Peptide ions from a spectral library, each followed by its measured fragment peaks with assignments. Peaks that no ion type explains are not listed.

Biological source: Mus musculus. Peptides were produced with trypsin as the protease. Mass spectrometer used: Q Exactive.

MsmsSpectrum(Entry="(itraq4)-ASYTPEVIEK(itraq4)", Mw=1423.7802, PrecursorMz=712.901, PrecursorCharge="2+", Mz=[136.076, 145.108, 171.113, 188.151, 199.107, 216.146, 227.103, 275.184, 291.214, 303.178, 326.170, 328.149, 402.247, 420.259, 438.247, 448.231, 466.242, 533.342, 539.292, 549.279, 567.291, 632.410, 793.388, 858.507, 874.443, 892.451, 959.555, 1209.641], height=[15, 55, 5, 33, 10, 39, 28, 6, 100, 29, 34, 5, 24, 53, 35, 12, 35, 46, 6, 52, 17, 31, 12, 71, 5, 8, 11, 9], ann=["Imm-Y", "tag ion", "TP-28 internal", "a(1)", "TP internal", "b(1)", "PE internal", "a(2)", "y(1)", "b(2)", "PEV internal", "TPE internal", "y(2)-18", "y(2)", "a(3)", "b(3)-18", "b(3)", "y(3)", "a(4)", "b(4)-18", "b(4)", "y(4)", "b(6)", "y(6)", "b(7)-18", "b(7)", "y(7)", "y(9)"])
Certainty: fairly high

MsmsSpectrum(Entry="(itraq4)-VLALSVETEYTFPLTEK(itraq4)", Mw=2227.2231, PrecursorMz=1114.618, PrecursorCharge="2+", Mz=[120.080, 136.075, 145.108, 183.149, 187.107, 211.143, 213.087, 216.182, 231.097, 244.177, 265.118, 291.215, 294.180, 312.192, 329.265, 357.261, 394.160, 400.303, 402.246, 420.258, 428.298, 441.235, 503.294, 513.388, 521.306, 541.382, 610.405, 628.415, 634.389, 709.474, 713.431, 731.442, 856.529, 878.509, 936.499, 939.557, 979.558, 1142.622, 1271.667, 1372.699], height=[5, 6, 25, 4, 3, 6, 4, 14, 7, 24, 4, 39, 5, 3, 5, 38, 3, 10, 8, 13, 100, 3, 4, 8, 33, 24, 37, 13, 6, 10, 8, 76, 6, 18, 2, 5, 8, 5, 3, 2], ann=["Imm-F", "Imm-Y", "tag ion", "PL-28 internal", "SV internal", "PL internal", "ET-18 internal", "a(1)", "ET internal", "b(1)", "YT internal", "y(1)", "PLT-18 internal", "PLT internal", "a(2)", "b(2)", "TEY internal", "a(3)", "y(2)-18", "y(2)", "b(3)", "PLTE internal", "y(3)-18", "a(4)", "y(3)", "b(4)", "b(5)-18", "b(5)", "y(4)", "b(6)-18", "y(5)-18", "y(5)", "b(7)", "y(6)", "y(15)^2", "b(8)-18", "y(7)", "y(8)", "y(9)", "y(10)"])
Certainty: high